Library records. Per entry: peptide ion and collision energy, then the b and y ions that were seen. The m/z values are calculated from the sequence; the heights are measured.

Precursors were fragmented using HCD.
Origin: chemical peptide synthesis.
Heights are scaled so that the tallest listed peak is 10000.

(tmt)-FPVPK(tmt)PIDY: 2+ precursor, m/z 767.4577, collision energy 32
377.239 <8701> "b1" / 474.291 <700> "b2" / 481.281 <500> "y6^2" / 507.245 <900> "y4" / 514.339 <2800> "b5^2"
562.865 <100> "b6^2" / 573.360 <3301> "b3" / 579.342 <200> "y8^2" / 619.407 <1400> "b7^2" / 676.921 <8198> "b8^2"
864.503 <600> "y5" / 961.556 <10000> "y6" / 1027.670 <500> "b5" / 1060.624 <600> "y7" / 1157.677 <7998> "y8"

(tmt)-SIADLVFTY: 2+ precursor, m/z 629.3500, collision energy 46
182.081 <900> "y1" / 283.129 <300> "y2" / 317.202 <800> "b1" / 430.286 <700> "b2" / 501.323 <700> "b3"
616.350 <10000> "b4" / 729.434 <2300> "b5" / 828.503 <300> "b6"

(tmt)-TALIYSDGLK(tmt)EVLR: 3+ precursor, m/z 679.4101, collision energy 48
175.119 <8198> "y1" / 288.203 <1100> "y2" / 331.218 <5000> "b1" / 387.271 <2300> "y3" / 402.255 <10000> "b2"
515.339 <9199> "b3" / 522.342 <1801> "y7^2" / 628.423 <3401> "b4" / 760.958 <200> "b10^2" / 791.486 <500> "b5"
825.479 <200> "b11^2" / 853.506 <200> "y13^2" / 873.572 <100> "y5" / 878.518 <100> "b6" / 993.545 <400> "b7"
1043.677 <1100> "y7" / 1050.567 <300> "b8" / 1163.651 <100> "b9" / 1245.736 <400> "y9" / 1408.800 <300> "y10"

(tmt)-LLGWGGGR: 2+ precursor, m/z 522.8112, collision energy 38
175.119 <5601> "y1" / 232.140 <500> "y2" / 289.162 <600> "y3" / 343.254 <10000> "b1" / 346.183 <1899> "y4"
456.338 <3701> "b2" / 513.360 <4900> "b3" / 532.263 <1000> "y5" / 589.284 <3799> "y6" / 699.439 <1500> "b4"
702.368 <4900> "y7" / 756.461 <1600> "b5" / 813.482 <1400> "b6" / 870.503 <1400> "b7"

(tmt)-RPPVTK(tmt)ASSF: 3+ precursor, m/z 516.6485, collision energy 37
166.086 <8101> "y1" / 193.639 <1801> "b1^2" / 253.118 <6401> "y2" / 290.692 <900> "b3^2" / 340.226 <1300> "b4^2"
386.271 <8599> "b1" / 390.750 <1000> "b5^2" / 569.379 <2100> "b6^2" / 581.837 <5400> "y9^2" / 648.414 <2300> "b8^2"
679.445 <1100> "b4" / 691.930 <2000> "b9^2" / 768.445 <4399> "y5" / 780.493 <1899> "b5" / 869.493 <10000> "y6"
968.561 <1200> "y7" / 1065.614 <1500> "y8" / 1162.667 <5200> "y9"

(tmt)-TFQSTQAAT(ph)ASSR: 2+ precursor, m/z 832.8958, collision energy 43
175.119 <9702> "y1" / 262.151 <1500> "y2" / 331.218 <10000> "b1" / 349.183 <1400> "y3" / 420.220 <3999> "y4"
478.286 <4299> "b2" / 606.345 <6201> "b3" / 693.377 <3999> "b4" / 794.425 <2900> "b5" / 922.483 <3999> "b6"
993.520 <2100> "b7"

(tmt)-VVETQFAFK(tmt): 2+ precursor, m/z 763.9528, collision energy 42
329.239 <10000> "b1" / 376.276 <6401> "y1" / 428.307 <4700> "b2" / 523.344 <5498> "y2" / 557.350 <5400> "b3"
594.381 <3301> "y3" / 658.397 <2400> "b4" / 741.450 <2500> "y4" / 786.456 <3401> "b5" / 869.508 <900> "y5"
933.524 <1700> "b6" / 970.556 <900> "y6" / 1004.561 <1400> "b7" / 1099.599 <600> "y7" / 1151.630 <400> "b8"
1198.667 <1000> "y8"

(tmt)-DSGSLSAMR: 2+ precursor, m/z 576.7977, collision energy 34
175.119 <10000> "y1" / 306.159 <400> "y2" / 345.197 <4299> "b1" / 377.197 <500> "y3" / 432.229 <900> "b2"
464.229 <500> "y4" / 489.251 <600> "b3" / 664.345 <300> "y6" / 689.367 <2300> "b5" / 721.366 <1200> "y7"
776.399 <3401> "b6" / 808.398 <5098> "y8" / 847.436 <5298> "b7" / 978.476 <2700> "b8"

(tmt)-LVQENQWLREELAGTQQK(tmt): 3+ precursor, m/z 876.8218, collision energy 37
343.254 <10000> "b1" / 376.276 <6333> "y1" / 442.323 <6001> "b2" / 504.334 <3667> "y2" / 570.381 <3333> "b3"
632.393 <2000> "y3" / 694.888 <667> "y10^2" / 698.899 <1333> "b9^2" / 699.424 <3667> "b4" / 733.441 <1333> "y4"
751.430 <667> "y11^2" / 763.420 <1000> "b10^2" / 790.462 <4333> "y5" / 813.467 <2000> "b5" / 827.941 <2666> "b11^2"
844.470 <1333> "y12^2" / 861.499 <3999> "y6" / 884.483 <1333> "b12^2" / 908.499 <667> "y13^2" / 920.002 <1000> "b13^2"
941.525 <3667> "b6" / 948.512 <667> "b14^2" / 965.521 <2000> "y14^2" / 974.583 <2333> "y7" / 999.036 <667> "b15^2"
1030.042 <1000> "y15^2" / 1063.066 <667> "b16^2" / 1094.071 <2000> "y16^2" / 1103.626 <1000> "y8" / 1127.605 <2333> "b7"
1143.606 <3333> "y17^2" / 1232.668 <1000> "y9" / 1240.689 <667> "b8"

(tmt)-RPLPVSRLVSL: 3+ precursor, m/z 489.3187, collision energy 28
132.102 <3677> "y1" / 193.639 <3088> "b1^2" / 219.134 <10000> "y2" / 298.708 <6323> "b3^2" / 347.234 <1030> "b4^2"
386.271 <1912> "b1" / 396.768 <2354> "b5^2" / 435.774 <5586> "y8^2" / 440.284 <1177> "b6^2" / 540.842 <883> "y10^2"
624.411 <1617> "b9^2" / 674.420 <3677> "y6" / 773.488 <2354> "y7" / 870.541 <8530> "y8" / 1080.678 <1617> "y10"